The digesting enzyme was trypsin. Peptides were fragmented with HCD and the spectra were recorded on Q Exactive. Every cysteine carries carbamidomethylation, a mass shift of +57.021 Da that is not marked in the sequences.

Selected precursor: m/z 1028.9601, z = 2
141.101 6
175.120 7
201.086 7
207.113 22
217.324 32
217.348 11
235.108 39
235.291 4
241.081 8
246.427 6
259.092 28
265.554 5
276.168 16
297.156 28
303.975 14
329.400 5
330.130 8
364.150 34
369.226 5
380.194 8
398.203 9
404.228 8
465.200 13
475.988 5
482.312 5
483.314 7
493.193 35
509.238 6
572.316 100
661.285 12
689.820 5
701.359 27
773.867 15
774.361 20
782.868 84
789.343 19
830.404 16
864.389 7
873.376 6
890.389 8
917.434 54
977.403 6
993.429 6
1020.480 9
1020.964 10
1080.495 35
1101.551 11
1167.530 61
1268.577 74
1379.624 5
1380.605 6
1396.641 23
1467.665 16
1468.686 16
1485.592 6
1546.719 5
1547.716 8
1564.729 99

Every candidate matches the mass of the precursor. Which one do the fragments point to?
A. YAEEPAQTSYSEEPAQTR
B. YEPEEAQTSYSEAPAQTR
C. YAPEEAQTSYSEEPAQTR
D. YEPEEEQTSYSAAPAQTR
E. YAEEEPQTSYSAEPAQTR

A
Matching the b and y ions to the spectrum gives 21 for A, 5 for B, 18 for C, 5 for D and 11 for E.

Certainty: confident
Marked peaks: 572.316 [y5]; 1564.729 [y14]; 782.868 [y14^2+]; 1268.577 [y11]; 1167.530 [y10]; 917.434 [y8]; 235.108 [b2]; 1080.495 [y9]; 493.193 [b4]; 364.150 [b3]; 297.156 [internal PAQ]; 259.092 [internal EE]; 701.359 [y6]; 1396.641 [y12]; 207.113 [a2]; 774.361 [y14-NH3^2+]; 789.343 [b7]; 276.168 [y2]; 1467.665 [y13]; 830.404 [y7]; 773.867 [y14-H2O^2+]; 465.200 [a4]; 661.285 [b6]; 398.203 [internal PAQT]; 241.081 [internal EE-H2O]; 404.228 [y3]; 1547.716 [y14-NH3]; 330.130 [internal AEE]; 890.389 [b8]; 201.086 [internal AE]; 175.120 [y1]; 873.376 [b8-NH3]; 1485.592 [b13]; 1546.719 [y14-H2O]; 1379.624 [y12-NH3]; 689.820 [y12-H2O^2+]